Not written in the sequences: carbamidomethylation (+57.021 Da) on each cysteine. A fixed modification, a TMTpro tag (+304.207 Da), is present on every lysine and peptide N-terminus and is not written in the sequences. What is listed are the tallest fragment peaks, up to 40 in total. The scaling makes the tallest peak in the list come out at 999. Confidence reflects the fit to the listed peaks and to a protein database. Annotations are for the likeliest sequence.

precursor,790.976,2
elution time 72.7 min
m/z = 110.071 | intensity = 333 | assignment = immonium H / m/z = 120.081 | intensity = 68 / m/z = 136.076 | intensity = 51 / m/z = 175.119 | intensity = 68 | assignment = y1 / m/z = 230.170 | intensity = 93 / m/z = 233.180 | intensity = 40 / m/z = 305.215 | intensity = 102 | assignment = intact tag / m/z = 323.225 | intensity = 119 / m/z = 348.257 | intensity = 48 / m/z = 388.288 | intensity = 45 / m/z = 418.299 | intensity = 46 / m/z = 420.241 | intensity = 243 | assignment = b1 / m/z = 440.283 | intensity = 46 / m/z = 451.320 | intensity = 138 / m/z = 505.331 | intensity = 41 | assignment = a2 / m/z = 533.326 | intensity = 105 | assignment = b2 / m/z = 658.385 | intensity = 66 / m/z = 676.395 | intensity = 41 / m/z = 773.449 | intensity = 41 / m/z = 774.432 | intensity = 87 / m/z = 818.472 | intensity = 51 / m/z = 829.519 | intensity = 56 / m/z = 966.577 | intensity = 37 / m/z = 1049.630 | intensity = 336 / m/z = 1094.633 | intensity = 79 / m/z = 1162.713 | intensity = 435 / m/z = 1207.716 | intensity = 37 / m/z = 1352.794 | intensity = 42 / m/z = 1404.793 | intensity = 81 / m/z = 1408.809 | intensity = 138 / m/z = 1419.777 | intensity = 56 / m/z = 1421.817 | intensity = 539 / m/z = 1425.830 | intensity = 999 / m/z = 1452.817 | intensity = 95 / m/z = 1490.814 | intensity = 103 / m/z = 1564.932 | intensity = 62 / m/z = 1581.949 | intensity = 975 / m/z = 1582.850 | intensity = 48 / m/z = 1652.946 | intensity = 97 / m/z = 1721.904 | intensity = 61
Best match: DIPVVHQLLSR
How sure: 0.90
Modifications: only the fixed ones
Calculated mass: 1579.9371 Da
Bond coverage: 3 of 10
Taxon: Rattus norvegicus
Precursor neutral mass: 1579.937 Da
Residues the ladder does not order: P3-S10

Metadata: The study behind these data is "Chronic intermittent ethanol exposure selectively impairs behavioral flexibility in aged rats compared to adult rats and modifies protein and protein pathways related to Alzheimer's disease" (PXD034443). Organism: Rattus norvegicus. Sample conditions: material: hippocampus; time: young adult (8 weeks old at start); tmt mix: ethanol gavage and water gavage rats; fraction: 12. Proteolytic enzyme: trypsin. Mass spectrometer used: Q Exactive HF.